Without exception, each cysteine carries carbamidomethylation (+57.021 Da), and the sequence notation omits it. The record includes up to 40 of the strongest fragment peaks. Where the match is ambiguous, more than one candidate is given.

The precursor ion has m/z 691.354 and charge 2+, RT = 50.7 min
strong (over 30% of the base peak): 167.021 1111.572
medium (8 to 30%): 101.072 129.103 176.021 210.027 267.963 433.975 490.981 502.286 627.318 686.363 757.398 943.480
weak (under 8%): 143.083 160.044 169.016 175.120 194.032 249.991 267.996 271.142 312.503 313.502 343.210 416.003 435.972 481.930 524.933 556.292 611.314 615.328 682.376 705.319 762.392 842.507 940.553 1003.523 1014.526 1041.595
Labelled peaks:
- y1, 175.12
- y5, 615.33
- y6, 686.36
- y7, 757.40
- y8, 943.48
- y9, 1014.53
- y10, 1111.57
- y10^2, 556.29
- b2, 143.08
- b3, 271.14
- y11-18^2, 611.31
- immonium Q, 101.07
What it could be:
  AAQPAWAATNPQR: 99%
Modified residues: none; Calculated mass: 1380.6898 Da; Bonds covered: 8 of 12; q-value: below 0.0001; Measured neutral mass: 1380.693 Da

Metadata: Proteins were proteolysed with trypsin. Mass spectrometer used: Q Exactive.